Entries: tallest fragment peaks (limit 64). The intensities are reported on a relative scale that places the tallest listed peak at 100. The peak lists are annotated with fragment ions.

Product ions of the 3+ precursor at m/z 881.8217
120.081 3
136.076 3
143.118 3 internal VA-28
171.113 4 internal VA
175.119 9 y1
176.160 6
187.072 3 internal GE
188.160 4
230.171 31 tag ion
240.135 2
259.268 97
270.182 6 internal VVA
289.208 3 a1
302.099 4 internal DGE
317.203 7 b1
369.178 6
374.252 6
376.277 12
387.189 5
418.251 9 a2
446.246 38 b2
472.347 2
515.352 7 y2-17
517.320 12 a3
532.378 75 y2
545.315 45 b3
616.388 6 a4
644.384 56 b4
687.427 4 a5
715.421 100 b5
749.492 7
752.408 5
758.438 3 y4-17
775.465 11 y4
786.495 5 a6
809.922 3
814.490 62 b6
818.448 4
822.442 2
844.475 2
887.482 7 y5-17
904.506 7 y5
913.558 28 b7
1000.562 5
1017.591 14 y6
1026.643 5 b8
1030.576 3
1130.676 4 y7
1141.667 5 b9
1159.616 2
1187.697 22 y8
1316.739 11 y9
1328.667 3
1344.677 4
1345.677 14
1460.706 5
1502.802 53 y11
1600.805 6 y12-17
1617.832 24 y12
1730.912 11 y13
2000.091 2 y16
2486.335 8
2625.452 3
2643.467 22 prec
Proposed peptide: (+229.16)-SEVVAVVLDGEEGIIEQDK(+229.16)R
ID confidence: very strong, 99%
Chemical formula: C109[13C]8H197N27[15N]2O39 | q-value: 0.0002 | From protein: GTPase Der (der, P50743) | Protein's organism: Bacillus subtilis | Residues the ladder does not order: G10-E11, Q17-D18

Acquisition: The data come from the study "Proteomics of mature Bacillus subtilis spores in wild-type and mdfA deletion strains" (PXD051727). Material from Bacillus subtilis PY79 was analysed. Sample details: strain: PY79; material: mature spores; extract: high pH reversed-phase peptide fraction; fraction: 1. Cleaved with trypsin. Spectra were acquired on Orbitrap Fusion.